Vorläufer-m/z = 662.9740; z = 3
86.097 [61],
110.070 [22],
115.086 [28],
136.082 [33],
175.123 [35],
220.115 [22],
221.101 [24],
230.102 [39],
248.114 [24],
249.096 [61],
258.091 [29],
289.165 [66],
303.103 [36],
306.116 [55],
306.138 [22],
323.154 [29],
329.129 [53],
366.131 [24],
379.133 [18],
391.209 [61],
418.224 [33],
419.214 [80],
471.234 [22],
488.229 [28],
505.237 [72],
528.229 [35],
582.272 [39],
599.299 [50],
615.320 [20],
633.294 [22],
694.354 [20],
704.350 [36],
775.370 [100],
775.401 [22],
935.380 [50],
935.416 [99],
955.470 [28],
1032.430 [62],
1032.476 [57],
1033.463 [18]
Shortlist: {"QHGLYIDGAPC[+57.0215]AAQSENR": "highly likely, 90%"}
Mods: carbamidomethylation on C11 | Formula: C82H127N27O29S | Monoisotopic mass: 1985.9014 Da | Precursor neutral mass: 1985.900 Da | Residues the ladder does not order: Q1-G3, L4-Y5, I6-A9, S15-E16
Marked peaks: immonium L/I = 86.097; immonium H = 110.070; y1 = 175.123; b2-H2O = 248.114; b2-NH3 = 249.096; int PC[+57.0215] = 258.091; y2 = 289.165; b3-NH3 = 306.116; b3 = 323.154; int APC[+57.0215] = 329.129; b4-H2O = 418.224; b4-NH3 = 419.214; y4 = 505.237; int PC[+57.0215]AAQ = 528.229; b5-NH3 = 582.272; b5 = 599.299; y5 = 633.294; b6-H2O = 694.354; y6 = 704.350; y7 = 775.370; y8 = 935.416; b9 = 955.470; y9 = 1032.476

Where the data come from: The sample comes from Klebsiella pneumoniae. Sample details: extract: phosphopeptide enrichment. The enzyme used for digestion was trypsin. Run on TripleTOF 5600.